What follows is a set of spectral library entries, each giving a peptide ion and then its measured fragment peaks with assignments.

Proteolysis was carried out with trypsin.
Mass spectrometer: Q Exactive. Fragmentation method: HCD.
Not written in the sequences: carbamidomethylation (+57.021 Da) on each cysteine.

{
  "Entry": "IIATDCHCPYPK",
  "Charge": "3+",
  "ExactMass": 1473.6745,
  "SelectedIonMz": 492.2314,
  "mz": [102.055,103.039,109.029,110.072,115.039,120.081,127.040,129.103,130.087,133.051,136.077,141.103,145.098,147.113,171.065,173.093,175.120,183.066,185.165,195.089,199.108,199.145,199.181,201.076,214.119,226.156,227.103,227.176,229.156,244.166,285.156,369.262,389.252,401.718,423.264,453.265,462.270,481.205,504.282,518.294,518.794,538.718,567.368,571.307,576.331,589.236,600.348,605.328,624.761,631.860,634.320,656.330,664.314,674.330,692.357,699.413,705.375,745.242,753.358,770.454,801.367,802.427,923.542,1005.357],
  "h": [8.92,17.74,13.59,17.75,21.39,11.64,14.82,40.28,10.78,23.82,12.08,8.75,9.58,24.46,23.06,12.52,16.16,29.03,10.69,12.88,10.20,10.16,100.00,41.58,13.77,22.73,8.92,18.62,26.93,99.85,11.65,9.58,16.06,54.64,14.06,9.00,10.69,10.39,16.30,16.13,31.86,12.38,11.40,23.36,24.01,14.66,27.34,17.43,35.21,30.10,13.67,8.96,13.51,15.14,29.35,9.25,22.31,19.95,14.04,11.81,9.09,68.99,12.46,13.73],
  "annotation": ["","","","Imm-H","","","","y1-H2O","y1-NH3","","Imm-Y","","","y1","","","","","","","","","a2","","","y2-H2O","","b2","","y2","","","","","","","","y7 2+","y4","","","y8 2+","","","","y9 2+","","","y10 2+","","","","y5","","","","","","","","y6","","",""]
}
Posterior probability: 0.99